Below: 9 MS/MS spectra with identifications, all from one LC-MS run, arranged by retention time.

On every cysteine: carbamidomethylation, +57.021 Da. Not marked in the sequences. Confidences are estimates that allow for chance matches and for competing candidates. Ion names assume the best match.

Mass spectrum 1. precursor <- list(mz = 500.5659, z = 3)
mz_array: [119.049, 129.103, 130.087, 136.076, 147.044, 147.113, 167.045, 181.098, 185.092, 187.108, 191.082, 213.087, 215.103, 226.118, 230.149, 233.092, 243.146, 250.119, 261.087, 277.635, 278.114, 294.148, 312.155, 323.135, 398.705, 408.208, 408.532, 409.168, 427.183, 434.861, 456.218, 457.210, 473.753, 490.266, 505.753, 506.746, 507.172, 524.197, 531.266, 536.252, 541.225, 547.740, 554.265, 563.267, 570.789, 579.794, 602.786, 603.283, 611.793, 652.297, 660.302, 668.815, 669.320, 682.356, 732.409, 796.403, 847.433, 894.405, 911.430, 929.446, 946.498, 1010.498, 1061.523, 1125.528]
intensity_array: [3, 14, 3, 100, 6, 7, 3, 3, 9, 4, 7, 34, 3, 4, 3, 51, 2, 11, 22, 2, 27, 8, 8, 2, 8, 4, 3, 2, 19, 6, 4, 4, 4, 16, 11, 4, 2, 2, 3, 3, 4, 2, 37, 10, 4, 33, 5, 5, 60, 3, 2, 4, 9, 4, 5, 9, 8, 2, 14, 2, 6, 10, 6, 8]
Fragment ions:
147.113 y1
294.148 y2
457.210 y3
554.265 y4
277.635 y4++
682.356 y5
796.403 y6
398.705 y6++
911.430 y7
456.218 y7++
1010.498 y8
505.753 y8++
1125.528 y9
563.267 y9++
611.793 y10++
668.815 y11++
278.114 b2
129.103 y1-H2O
130.087 y1-NH3
230.149 y2-CH4SO
490.266 y4-CH4SO
536.252 y4-H2O
732.409 y6-CH4SO
847.433 y7-CH4SO
894.405 y7-NH3
946.498 y8-CH4SO
473.753 y8-CH4SO++
1061.523 y9-CH4SO
531.266 y9-CH4SO++
579.794 y10-CH4SO++
602.786 y10-H2O++
603.283 y10-NH3++
660.302 y11-NH3++
261.087 b2-NH3
250.119 a2
185.092 internal PD-CO
187.108 internal DV-CO
213.087 internal PD
215.103 internal DV
243.146 internal NK
312.155 internal PDV
427.183 internal PDVD
541.225 internal PDVDN
669.320 internal PDVDNK
136.076 imm. Y
Putative peptide: YNPDVDNKPYM(ox)K
Match confidence: 99%
Formula: C66H98N16O22S
Share of listed intensity explained: 83%
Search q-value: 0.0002
Species: Vibrio cholerae
Residues the ladder does not order: none

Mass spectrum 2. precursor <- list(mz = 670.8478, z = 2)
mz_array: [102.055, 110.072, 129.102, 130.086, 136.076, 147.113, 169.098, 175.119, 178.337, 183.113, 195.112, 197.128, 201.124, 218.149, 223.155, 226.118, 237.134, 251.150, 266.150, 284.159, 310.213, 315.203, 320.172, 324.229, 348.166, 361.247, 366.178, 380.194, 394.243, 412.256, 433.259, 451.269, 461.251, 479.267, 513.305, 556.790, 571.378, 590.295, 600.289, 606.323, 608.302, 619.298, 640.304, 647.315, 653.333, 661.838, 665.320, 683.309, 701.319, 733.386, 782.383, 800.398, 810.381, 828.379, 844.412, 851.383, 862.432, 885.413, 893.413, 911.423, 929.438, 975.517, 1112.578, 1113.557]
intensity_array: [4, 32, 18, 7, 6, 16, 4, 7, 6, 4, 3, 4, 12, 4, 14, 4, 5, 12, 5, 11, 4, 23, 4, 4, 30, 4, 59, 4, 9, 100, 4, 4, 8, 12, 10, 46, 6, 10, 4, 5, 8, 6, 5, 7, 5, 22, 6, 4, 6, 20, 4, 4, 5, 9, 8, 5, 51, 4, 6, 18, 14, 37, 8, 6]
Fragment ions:
147.113 y1
218.149 y2
315.203 y3
412.256 y4
513.305 y5
733.386 y7
862.432 y8
975.517 y9
1112.578 y10
556.790 y10++
606.323 y11++
366.178 b3
479.267 b4
608.302 b5
665.320 b6
828.379 b7
929.438 b8
129.102 y1-H2O
130.086 y1-NH3
394.243 y4-H2O
844.412 y8-H2O
348.166 b3-H2O
461.251 b4-H2O
590.295 b5-H2O
647.315 b6-H2O
810.381 b7-H2O
911.423 b8-H2O
102.055 a1
201.124 a2
451.269 a4
800.398 a7
661.838 precursor-H2O++
169.098 internal PA
195.112 internal PP
223.155 internal HI-CO
237.134 internal VH
251.150 internal HI
266.150 internal PPA
380.194 internal HIE
110.072 imm. H
136.076 imm. Y
Putative peptide: EVHIEGYTPPAK
Match confidence: 99%
Formula: C61H93N15O19
Share of listed intensity explained: 86%
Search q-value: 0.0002
Species: Vibrio cholerae
Residues the ladder does not order: none

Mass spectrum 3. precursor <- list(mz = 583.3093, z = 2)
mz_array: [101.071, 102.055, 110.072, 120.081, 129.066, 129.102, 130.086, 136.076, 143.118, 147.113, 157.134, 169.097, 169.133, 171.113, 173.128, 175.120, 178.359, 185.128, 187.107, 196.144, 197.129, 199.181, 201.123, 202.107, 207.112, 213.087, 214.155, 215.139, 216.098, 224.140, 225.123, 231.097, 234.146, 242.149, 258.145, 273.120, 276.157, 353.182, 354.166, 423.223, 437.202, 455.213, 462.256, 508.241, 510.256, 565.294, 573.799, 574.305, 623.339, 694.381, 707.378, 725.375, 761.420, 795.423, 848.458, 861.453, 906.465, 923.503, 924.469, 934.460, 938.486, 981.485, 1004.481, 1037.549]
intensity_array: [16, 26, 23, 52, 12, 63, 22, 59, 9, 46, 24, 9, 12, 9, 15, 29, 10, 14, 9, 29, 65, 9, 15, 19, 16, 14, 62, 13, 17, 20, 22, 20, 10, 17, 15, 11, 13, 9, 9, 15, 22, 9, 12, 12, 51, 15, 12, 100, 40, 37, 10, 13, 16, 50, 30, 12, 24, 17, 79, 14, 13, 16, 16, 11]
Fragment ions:
147.113 y1
276.157 y2
423.223 y3
510.256 y4
623.339 y5
694.381 y6
795.423 y7
924.469 y8
1037.549 y9
242.149 b2
129.102 y1-H2O
130.086 y1-NH3
258.145 y2-H2O
906.465 y8-H2O
224.140 b2-H2O
225.123 b2-NH3
353.182 b3-H2O
354.166 b3-NH3
455.213 b4-NH3
725.375 b7-H2O
101.071 a1
214.155 a2
574.305 precursor-H2O++
157.134 internal AL-CO
173.128 internal LS-CO
185.128 internal AL
201.123 internal LS
213.087 internal ET-H2O
231.097 internal ET
102.055 imm. E
120.081 imm. F
Putative peptide: QIETALSFEK
Match confidence: 99%
Formula: C52H84N12O18
Share of listed intensity explained: 61%
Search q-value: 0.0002
Species: Vibrio cholerae
Residues the ladder does not order: none

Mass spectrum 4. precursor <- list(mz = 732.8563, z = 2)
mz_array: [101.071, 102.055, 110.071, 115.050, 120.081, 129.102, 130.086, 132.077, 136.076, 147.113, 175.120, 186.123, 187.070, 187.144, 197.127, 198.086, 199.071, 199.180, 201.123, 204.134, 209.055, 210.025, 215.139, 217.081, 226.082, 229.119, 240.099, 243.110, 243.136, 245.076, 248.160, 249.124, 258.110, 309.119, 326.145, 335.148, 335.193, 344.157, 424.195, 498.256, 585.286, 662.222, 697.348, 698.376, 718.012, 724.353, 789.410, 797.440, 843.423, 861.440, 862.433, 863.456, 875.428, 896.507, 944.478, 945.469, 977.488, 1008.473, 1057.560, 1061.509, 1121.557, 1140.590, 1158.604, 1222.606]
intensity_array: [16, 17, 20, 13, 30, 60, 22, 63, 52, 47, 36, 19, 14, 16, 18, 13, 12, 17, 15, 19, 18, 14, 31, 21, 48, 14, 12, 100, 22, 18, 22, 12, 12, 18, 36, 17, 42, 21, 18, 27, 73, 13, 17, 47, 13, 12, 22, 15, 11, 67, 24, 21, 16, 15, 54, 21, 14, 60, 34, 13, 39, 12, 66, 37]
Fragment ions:
147.113 y1
248.160 y2
335.193 y3
498.256 y4
585.286 y5
698.376 y6
861.440 y7
1008.473 y8
1121.557 y9
1222.606 y10
243.110 b2
344.157 b3
129.102 y1-H2O
130.086 y1-NH3
843.423 y7-H2O
944.478 y8-CH4SO
1057.560 y9-CH4SO
1158.604 y10-CH4SO
226.082 b2-NH3
326.145 b3-H2O
187.144 internal TL-CO
197.127 internal TL-H2O
201.123 internal LS
215.139 internal TL
101.071 imm. Q
136.076 imm. Y
Putative peptide: NQTLM(ox)YLSYSTK
Match confidence: 99%
Formula: C64H101N15O22S
Share of listed intensity explained: 60%
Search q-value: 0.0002
Species: Vibrio cholerae
Residues the ladder does not order: N1-Q2

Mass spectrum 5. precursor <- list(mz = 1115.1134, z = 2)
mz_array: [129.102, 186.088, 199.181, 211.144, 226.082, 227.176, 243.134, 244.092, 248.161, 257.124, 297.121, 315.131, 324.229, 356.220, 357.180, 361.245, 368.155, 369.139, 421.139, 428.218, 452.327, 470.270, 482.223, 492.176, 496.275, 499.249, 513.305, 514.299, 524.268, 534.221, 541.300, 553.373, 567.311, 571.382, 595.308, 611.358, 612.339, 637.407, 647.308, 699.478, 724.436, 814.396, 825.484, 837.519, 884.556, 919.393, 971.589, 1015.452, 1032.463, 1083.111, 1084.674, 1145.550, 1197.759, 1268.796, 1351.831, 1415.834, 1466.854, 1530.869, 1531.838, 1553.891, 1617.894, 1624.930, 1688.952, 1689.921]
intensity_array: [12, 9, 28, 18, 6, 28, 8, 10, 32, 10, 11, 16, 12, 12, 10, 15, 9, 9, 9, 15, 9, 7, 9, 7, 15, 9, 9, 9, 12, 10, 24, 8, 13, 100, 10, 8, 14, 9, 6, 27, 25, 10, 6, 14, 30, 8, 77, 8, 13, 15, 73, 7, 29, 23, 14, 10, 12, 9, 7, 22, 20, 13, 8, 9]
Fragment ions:
248.161 y2
361.245 y3
571.382 y5
699.478 y6
884.556 y8
971.589 y9
1084.674 y10
1197.759 y11
1268.796 y12
1415.834 y13
1530.869 y14
1617.894 y15
227.176 b2
356.220 b3
541.300 b5
612.339 b6
814.396 b8
1032.463 b10
1145.550 b11
129.102 y1-H2O
553.373 y5-H2O
1351.831 y13-CH4SO
1466.854 y14-CH4SO
1553.891 y15-CH4SO
1624.930 y16-CH4SO
524.268 b5-NH3
595.308 b6-NH3
1015.452 b10-NH3
199.181 a2
513.305 a5
1083.111 precursor-CH4SO++
186.088 internal NA
211.144 internal PL
226.082 internal EN-H2O
243.134 internal LE
244.092 internal EN
257.124 internal NAA
297.121 internal ENA-H2O
315.131 internal ENA
324.229 internal PLI
357.180 internal LEN
421.139 internal ASDM(ox)
428.218 internal LENA
452.327 internal KPLI
Putative peptide: LLENAASDM(ox)AIISGQKPLITK
Match confidence: 99%
Formula: C97H169N25O32S
Share of listed intensity explained: 81%
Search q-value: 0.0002
Species: Vibrio cholerae
Residues the ladder does not order: N4-A5, G14-Q15, P17-L18, T20-K21

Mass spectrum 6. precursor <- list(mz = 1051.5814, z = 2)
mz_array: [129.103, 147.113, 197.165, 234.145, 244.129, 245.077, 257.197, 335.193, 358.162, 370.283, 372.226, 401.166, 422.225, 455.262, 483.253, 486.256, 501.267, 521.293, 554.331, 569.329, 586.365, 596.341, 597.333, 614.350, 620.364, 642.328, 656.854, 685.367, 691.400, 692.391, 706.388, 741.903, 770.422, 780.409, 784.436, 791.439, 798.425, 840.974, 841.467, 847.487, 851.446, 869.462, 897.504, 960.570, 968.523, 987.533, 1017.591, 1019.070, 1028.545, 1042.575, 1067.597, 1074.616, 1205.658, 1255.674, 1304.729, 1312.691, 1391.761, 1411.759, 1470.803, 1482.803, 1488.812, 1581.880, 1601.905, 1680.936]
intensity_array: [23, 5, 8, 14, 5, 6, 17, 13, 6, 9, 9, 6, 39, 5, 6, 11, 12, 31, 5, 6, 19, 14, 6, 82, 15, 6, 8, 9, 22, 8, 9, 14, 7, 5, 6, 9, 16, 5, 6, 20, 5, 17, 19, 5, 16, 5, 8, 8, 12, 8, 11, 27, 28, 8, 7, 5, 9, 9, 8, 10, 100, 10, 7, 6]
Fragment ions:
147.113 y1
234.145 y2
335.193 y3
422.225 y4
521.293 y5
620.364 y6
691.400 y7
847.487 y9
960.570 y10
1017.591 y11
1074.616 y12
1205.658 y13
1304.729 y14
1391.761 y15
1488.812 y16
1601.905 y17
987.533 y20++
257.197 b2
372.226 b3
501.267 b4
614.350 b5
897.504 b8
1028.545 b9
1255.674 b12
1312.691 b13
656.854 b13++
1411.759 b14
706.388 b14++
1482.803 b15
741.903 b15++
1581.880 b16
791.439 b16++
1680.936 b17
840.974 b17++
129.103 y1-H2O
1470.803 y16-H2O
483.253 b4-H2O
596.341 b5-H2O
1042.575 precursor-H2O++
244.129 internal KD
245.077 internal DE
358.162 internal DEL
486.256 internal KDEL
Putative peptide: KKDELPSVMGGLGVAVVSTSK
Match confidence: 99%
Formula: C91H160N24O30S
Share of listed intensity explained: 79%
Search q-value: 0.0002
Species: Vibrio cholerae
Residues the ladder does not order: none

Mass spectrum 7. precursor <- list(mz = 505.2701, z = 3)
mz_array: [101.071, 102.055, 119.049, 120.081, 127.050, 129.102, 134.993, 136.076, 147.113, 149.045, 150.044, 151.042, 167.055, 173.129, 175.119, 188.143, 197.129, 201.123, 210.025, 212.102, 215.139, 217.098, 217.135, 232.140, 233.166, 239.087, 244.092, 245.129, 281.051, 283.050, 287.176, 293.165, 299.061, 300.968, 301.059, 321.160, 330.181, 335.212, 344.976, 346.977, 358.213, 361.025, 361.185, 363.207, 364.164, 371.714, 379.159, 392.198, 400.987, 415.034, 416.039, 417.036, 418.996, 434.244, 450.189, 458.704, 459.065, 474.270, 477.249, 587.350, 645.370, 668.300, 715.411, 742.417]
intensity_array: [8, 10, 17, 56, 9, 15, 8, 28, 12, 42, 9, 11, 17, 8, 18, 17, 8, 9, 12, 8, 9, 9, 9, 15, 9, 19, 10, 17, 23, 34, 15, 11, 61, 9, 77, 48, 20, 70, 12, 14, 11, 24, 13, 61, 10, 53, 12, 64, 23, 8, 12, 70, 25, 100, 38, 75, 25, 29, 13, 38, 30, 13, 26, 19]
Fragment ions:
175.119 y1
232.140 y2
361.185 y3
474.270 y4
587.350 y5
715.411 y6
358.213 y6++
668.300 b7-H2O
245.129 a3
101.071 imm. Q
102.055 imm. E
Putative peptide: GNTGENLLQLLEGR
Match confidence: 90%
Formula: C63H108N20O23
Share of listed intensity explained: 12%
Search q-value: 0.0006
Species: Vibrio cholerae
Residues the ladder does not order: G1-L8

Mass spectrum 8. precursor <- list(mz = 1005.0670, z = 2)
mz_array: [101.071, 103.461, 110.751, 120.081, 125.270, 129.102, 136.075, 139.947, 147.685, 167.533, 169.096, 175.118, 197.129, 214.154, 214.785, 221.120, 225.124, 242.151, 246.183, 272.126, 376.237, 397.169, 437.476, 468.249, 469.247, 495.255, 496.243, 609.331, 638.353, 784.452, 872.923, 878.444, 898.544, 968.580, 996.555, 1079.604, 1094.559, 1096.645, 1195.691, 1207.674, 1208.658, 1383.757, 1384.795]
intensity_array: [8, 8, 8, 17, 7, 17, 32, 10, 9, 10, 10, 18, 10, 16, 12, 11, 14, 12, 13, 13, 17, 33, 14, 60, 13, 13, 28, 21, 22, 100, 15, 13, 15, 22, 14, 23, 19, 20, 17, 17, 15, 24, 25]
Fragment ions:
246.183 y2
784.452 y8
968.580 y10
1096.645 y11
1195.691 y12
1383.757 y14
242.151 b2
129.102 y1-H2O
1079.604 y11-NH3
225.124 b2-NH3
397.169 b4-NH3
495.255 b5-H2O
496.243 b5-NH3
609.331 b6-NH3
1207.674 b12-H2O
1208.658 b12-NH3
101.071 a1
214.154 a2
996.555 precursor-NH3++
169.096 internal PA
272.126 internal DGV
468.249 internal PAIAD
Putative peptide: QLDGVLSTVQALPAIADAVK
Match confidence: 90%
Formula: C89H153N23O29
Share of listed intensity explained: 62%
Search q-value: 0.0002
Species: Vibrio cholerae
Residues the ladder does not order: Q1-L2, D3-L6, S7-T8, A11-L12, P13-A18, V19-K20

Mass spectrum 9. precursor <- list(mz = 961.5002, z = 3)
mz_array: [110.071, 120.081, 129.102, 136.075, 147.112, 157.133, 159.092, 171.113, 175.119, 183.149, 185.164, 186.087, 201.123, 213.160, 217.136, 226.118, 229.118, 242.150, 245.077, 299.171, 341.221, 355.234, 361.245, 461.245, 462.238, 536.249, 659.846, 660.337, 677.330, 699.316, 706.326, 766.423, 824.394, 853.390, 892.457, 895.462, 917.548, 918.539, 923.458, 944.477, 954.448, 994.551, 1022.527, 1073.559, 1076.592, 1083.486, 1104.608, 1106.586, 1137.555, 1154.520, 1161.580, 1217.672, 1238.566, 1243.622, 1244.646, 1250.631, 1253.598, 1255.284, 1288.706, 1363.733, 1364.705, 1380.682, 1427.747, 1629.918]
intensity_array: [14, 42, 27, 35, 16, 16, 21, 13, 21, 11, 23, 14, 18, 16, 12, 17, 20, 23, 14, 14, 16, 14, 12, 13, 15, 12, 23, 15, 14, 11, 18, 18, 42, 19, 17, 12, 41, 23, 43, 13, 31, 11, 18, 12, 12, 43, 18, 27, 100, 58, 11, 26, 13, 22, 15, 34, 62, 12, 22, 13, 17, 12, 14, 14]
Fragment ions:
175.119 y1
461.245 y4
706.326 y6
853.390 y7
954.448 y8
1083.486 y9
1154.520 y10
1253.598 y11
213.160 b2
1104.608 b11
1217.672 b12
1288.706 b13
1629.918 b17
824.394 y16-H2O++
185.164 a2
242.150 internal IAG
110.071 imm. H
120.081 imm. F
Putative peptide: VLPITIHGDSAIAGQGVVAETFNMSQAR
Match confidence: 90%
Formula: C125H204N36O40S
Share of listed intensity explained: 36%
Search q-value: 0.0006
Species: Vibrio cholerae
Residues the ladder does not order: V1-L2, P3-A11, G14-V17, N23-M24, S25-A27

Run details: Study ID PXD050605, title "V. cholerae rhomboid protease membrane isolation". The sample originates from Vibrio cholerae O1 biovar El Tor str. N16961. Membrane fractions of Vibrio cholerae wild type, a glpG deletion mutant and an rssP insertion mutant were compared by label-free proteomics. The aim was to find proteins that need the rhomboid proteases GlpG or RssP for membrane localization. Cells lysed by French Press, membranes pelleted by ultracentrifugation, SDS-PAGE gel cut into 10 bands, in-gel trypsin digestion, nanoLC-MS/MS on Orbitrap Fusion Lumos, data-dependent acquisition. The sample: strain: N16961; material: membrane fraction; fraction: gel band 10. Protein cleavage by trypsin. Instrument of acquisition: Orbitrap Fusion Lumos.